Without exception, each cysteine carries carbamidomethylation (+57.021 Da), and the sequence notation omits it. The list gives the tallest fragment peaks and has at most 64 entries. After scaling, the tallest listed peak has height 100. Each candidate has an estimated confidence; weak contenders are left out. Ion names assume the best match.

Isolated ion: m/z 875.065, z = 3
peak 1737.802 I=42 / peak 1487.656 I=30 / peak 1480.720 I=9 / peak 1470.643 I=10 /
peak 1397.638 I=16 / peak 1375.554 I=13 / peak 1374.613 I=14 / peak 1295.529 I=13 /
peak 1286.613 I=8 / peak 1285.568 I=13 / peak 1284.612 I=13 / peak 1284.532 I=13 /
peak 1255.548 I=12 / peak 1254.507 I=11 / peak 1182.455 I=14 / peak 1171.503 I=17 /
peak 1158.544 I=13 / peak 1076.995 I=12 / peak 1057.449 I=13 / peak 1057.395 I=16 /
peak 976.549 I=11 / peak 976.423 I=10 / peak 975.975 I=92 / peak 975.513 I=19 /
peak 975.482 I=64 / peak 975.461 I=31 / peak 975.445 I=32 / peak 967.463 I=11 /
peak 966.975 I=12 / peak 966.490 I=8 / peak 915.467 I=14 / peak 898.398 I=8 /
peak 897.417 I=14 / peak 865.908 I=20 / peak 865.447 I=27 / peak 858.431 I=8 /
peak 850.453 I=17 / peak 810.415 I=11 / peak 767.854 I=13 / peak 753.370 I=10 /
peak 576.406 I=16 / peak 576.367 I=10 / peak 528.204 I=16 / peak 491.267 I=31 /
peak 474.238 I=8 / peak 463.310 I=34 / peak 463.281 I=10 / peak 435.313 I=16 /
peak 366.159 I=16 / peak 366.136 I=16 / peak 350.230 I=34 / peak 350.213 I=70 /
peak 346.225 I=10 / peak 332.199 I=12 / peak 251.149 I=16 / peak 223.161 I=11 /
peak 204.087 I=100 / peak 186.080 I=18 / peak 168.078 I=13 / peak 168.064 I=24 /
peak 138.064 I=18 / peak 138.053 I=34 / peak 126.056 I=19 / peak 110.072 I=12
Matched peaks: 110.072 (imm H), 138.053 (oxonium HexNAc fragment), 168.064 (oxonium HexNAc-2H2O), 204.087 (oxonium HexNAc), 350.213 (b3), 366.136 (oxonium HexHexNAc), 463.310 (b4), 474.238 (y4-NH3), 767.854 (y13²⁺), 850.453 (b7), 897.417 (y8), 975.482 (Y1²⁺), 1057.449 (y9), 1076.995 (Y2²⁺), 1171.503 (y10), 1397.638 (y12)
Putative peptide: LVHLLNCSGFDQTSR, glycosylated (about 876 Da of glycan, composition uncertain) (confidence 0.90)
Measured neutral mass: 2622.173 Da

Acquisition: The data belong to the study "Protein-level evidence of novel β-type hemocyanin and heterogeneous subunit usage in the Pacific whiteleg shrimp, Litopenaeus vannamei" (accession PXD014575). Species sampled: Penaeus vannamei. Recorded for this sample: material: hemolymph. Protein digestion was performed with trypsin. Acquisition was done on TripleTOF 5600.